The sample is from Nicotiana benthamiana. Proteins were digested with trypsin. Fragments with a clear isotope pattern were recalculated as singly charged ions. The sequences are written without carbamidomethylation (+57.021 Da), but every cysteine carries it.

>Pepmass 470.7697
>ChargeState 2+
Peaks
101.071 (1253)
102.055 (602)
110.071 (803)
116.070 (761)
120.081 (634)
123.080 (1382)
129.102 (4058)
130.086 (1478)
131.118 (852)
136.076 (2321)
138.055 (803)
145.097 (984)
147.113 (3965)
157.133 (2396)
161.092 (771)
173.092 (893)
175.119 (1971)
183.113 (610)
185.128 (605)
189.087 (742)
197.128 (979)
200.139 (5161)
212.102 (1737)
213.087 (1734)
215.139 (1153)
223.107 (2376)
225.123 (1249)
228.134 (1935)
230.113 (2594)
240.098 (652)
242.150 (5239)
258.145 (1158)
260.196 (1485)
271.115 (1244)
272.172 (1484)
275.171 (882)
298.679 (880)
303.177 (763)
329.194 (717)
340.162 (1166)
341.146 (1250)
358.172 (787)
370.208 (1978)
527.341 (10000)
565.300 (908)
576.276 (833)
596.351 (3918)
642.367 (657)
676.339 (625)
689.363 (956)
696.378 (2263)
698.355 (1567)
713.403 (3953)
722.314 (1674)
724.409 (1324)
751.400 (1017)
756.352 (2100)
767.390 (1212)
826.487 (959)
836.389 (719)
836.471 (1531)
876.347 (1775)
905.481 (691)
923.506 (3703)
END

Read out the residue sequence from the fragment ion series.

Precursor m/z = 470.7697, charge = 2+, neutral mass = 939.525 Da.

y ions read from the C-terminal end; the starting point is water plus a proton (19.018):
y1 175.119: +156.101 = R
y2 272.172: +97.053 = P
y4 527.341: +255.169 = tentatively R + V, order unknown
y5 642.367: +115.026 = D
y6 713.403: +71.036 = A
y7 826.487: +113.084 = L/I
MH+ - last y ion: 114.05 = N

Result: NLAD{255.169}PR, incomplete where a mass is shown. Any L could be I.

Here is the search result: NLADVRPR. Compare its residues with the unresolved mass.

255.169: VR, 255.170 by calculation
Its calculated mass is 939.525 Da, and the precursor gives 939.525.

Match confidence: 99%
Annotated peaks: 175.12 (y1) | 200.14 (a2) | 228.13 (b2) | 272.17 (y2) | 527.34 (y4) | 642.37 (y5) | 696.38 (y6-17) | 713.40 (y6) | 826.49 (y7)